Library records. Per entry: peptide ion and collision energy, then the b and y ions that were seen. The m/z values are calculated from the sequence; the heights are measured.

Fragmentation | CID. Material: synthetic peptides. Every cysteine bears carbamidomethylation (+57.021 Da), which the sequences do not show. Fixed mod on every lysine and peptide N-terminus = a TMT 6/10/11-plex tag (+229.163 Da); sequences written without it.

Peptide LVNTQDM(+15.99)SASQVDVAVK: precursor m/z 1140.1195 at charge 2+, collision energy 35
343.254;59 = b1
376.276;323 = y1
442.323;176 = b2
475.344;264 = y2
546.381;411 = y3
556.366;147 = b3
645.450;764 = y4
657.413;147 = b4
760.477;353 = y5
785.472;176 = b5
859.545;176 = y6
900.499;999 = b6
987.604;118 = y7
1047.534;88 = b7
1074.636;323 = y8
1145.673;29 = y9
1205.603;147 = b9
1232.705;176 = y10
1292.635;59 = b10
1379.740;294 = y11
1420.694;88 = b11
1494.767;88 = y12
1519.762;118 = b12
1622.826;29 = y13
1634.789;294 = b13
1723.873;29 = y14
1733.858;147 = b14
1804.895;88 = b15
1837.916;59 = y15
1903.963;147 = b16
1936.985;59 = y16

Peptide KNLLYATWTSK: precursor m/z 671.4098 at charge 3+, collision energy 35
351.239;70 = b2²⁺
376.276;150 = y1
407.781;280 = b3²⁺
463.308;470 = y2
464.323;649 = b4²⁺
545.855;789 = b5²⁺
564.355;769 = y3
581.373;999 = b6²⁺
587.428;20 = b1
631.897;889 = b7²⁺
656.379;30 = y9²⁺
724.937;220 = b8²⁺
750.435;450 = y4
775.461;390 = b9²⁺
814.555;20 = b3
818.977;90 = b10²⁺
851.482;360 = y5
922.520;220 = y6
927.639;260 = b4
1085.583;160 = y7
1090.703;40 = b5
1161.740;70 = b6
1198.667;30 = y8
1262.787;40 = b7

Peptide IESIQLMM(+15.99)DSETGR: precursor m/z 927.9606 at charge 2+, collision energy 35
472.297;400 = b2
549.263;999 = y5
672.413;200 = b4
800.472;400 = b5
913.556;200 = b6
1044.596;200 = b7
1306.658;599 = b9
1383.624;200 = y12

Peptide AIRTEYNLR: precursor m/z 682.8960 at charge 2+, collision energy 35
288.203;57 = y2
301.207;114 = b1
400.745;57 = b5²⁺
402.246;29 = y3
414.291;114 = b2
482.277;29 = b6²⁺
532.796;86 = y8²⁺
539.298;200 = b7²⁺
565.309;999 = y4
570.393;143 = b3
595.840;371 = b8²⁺
671.440;57 = b4
694.352;86 = y5
795.400;342 = y6
800.483;685 = b5
951.501;29 = y7
963.546;57 = b6
1077.589;228 = b7
1190.673;571 = b8

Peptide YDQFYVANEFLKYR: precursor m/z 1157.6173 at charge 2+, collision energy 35
338.182;20 = y2
393.234;100 = b1
508.260;989 = b2
599.843;10 = y7²⁺
635.361;70 = y8²⁺
636.319;460 = b3
684.896;30 = y9²⁺
695.440;150 = y3
766.427;80 = y10²⁺
783.387;529 = b4
808.524;150 = y4
839.961;90 = y11²⁺
903.991;949 = y12²⁺
946.451;869 = b5
955.593;619 = y5
961.504;150 = y13²⁺
989.030;280 = b12²⁺
1045.519;669 = b6
1070.561;410 = b13²⁺
1084.635;200 = y6
1116.556;310 = b7
1198.678;420 = y7
1230.599;160 = b8
1269.715;999 = y8
1359.642;300 = b9
1368.784;639 = y9
1506.710;130 = b10
1531.847;609 = y10
1619.794;90 = b11
1678.915;250 = y11
1806.974;569 = y12
1922.001;170 = y13
1977.052;60 = b12